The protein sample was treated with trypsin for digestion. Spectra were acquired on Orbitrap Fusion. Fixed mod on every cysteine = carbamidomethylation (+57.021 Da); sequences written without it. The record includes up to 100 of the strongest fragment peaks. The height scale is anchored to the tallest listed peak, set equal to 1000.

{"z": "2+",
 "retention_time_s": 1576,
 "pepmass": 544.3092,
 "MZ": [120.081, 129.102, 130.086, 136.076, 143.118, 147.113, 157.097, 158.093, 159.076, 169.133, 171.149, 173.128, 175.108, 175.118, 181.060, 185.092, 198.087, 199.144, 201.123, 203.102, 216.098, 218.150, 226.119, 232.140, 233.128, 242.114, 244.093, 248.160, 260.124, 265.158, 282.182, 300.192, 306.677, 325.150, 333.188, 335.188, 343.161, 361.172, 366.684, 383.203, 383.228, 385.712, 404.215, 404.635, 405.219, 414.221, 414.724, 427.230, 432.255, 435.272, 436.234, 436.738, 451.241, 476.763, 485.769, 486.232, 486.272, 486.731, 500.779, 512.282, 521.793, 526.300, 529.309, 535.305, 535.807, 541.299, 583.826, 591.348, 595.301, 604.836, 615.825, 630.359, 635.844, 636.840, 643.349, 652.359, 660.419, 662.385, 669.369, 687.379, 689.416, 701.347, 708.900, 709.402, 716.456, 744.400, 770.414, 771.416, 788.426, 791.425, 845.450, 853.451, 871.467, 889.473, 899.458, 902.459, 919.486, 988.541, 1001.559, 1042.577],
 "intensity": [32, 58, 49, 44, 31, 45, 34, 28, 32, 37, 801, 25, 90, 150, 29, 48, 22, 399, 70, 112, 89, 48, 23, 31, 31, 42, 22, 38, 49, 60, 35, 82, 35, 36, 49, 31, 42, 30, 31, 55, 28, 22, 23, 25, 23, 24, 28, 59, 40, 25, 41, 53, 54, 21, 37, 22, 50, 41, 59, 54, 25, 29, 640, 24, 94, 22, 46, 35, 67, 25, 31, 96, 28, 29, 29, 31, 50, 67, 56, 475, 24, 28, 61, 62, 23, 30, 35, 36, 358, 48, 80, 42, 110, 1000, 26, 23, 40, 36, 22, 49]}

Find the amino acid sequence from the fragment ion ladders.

The precursor at m/z 544.3092, charge 2+, has a neutral mass of 1086.604 Da.

Starting from water plus a proton (19.018), the y series reads from the C-terminus:
y1 175.118: +156.100 = R
y2 232.140: +57.022 = G
y3 333.188: +101.048 = T
y4 432.255: +99.067 = V
y5 529.309: +97.054 = P
y6 630.359: +101.050 = T
y7 687.379: +57.020 = G
y8 788.426: +101.047 = T
y9 889.473: +101.047 = T
y10 988.541: +99.068 = V
MH+ minus the last y ion: 99.07 = V

b-ion ladder, read starting at the N-terminus, from a single proton (1.007):
b2 199.144: +198.137 = perhaps V + V
b3 300.192: +101.048 = T

The peptide comes out as VVTTGTPVTGR, calculated mass 1086.603 Da.

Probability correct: 0.99
Annotation:
  175.12 y1+
  232.14 y2+
  333.19 y3+
  432.26 y4+
  529.31 y5+
  265.16 y5++
  630.36 y6+
  687.38 y7+
  788.43 y8+
  889.47 y9+
  988.54 y10+
  199.14 b2+
  300.19 b3+
  158.09 y1-NH3+
  512.28 y5-NH3+
  306.68 y6-H2O++
  669.37 y7-H2O+
  335.19 y7-H2O++
  770.41 y8-H2O+
  385.71 y8-H2O++
  871.47 y9-H2O+
  436.23 y9-H2O++
  485.77 y10-H2O++
  282.18 b3-H2O+
  383.23 b4-H2O+
  541.30 b6-H2O+
  171.15 a2+
  535.31 prec-H2O++
  159.08 int. TG
  173.13 int. VT-CO
  175.11 int. TT-CO
  185.09 int. TT-H2O
  201.12 int. VT
  203.10 int. TT
  242.11 int. TTG-H2O
  260.12 int. TTG
  361.17 int. TTGT